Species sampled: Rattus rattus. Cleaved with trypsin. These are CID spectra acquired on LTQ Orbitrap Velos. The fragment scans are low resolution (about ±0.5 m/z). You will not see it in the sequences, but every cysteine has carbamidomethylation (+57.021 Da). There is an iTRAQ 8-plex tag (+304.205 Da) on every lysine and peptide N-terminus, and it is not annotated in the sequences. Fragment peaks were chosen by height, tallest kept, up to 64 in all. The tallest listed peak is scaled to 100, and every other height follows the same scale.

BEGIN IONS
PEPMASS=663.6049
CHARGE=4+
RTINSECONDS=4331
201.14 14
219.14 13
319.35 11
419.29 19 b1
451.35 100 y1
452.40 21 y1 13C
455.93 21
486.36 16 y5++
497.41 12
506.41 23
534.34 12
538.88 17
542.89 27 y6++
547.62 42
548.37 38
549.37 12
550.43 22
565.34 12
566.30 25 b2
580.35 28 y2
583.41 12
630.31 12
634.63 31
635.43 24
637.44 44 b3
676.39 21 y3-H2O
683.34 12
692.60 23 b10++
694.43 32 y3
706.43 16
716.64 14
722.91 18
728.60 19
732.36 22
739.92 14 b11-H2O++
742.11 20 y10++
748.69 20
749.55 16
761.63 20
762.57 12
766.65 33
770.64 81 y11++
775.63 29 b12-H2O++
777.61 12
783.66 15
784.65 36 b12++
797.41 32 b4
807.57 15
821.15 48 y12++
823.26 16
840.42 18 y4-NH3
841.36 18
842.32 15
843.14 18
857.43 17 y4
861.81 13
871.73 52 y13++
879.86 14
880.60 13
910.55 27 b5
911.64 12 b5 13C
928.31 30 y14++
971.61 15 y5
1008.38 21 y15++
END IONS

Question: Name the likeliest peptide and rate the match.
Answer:
1) NFACLTTGDVIAINYNEK - 99%

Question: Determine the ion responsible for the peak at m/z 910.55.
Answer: The ion observed at m/z 910.55 is b5. It represents the first 5 residues (NFACL), charge 1+.

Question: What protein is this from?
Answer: Ubiquitin recognition factor in ER-associated degradation protein 1 (Ufd1, Q9ES53, Rattus norvegicus), residues 148 to 165.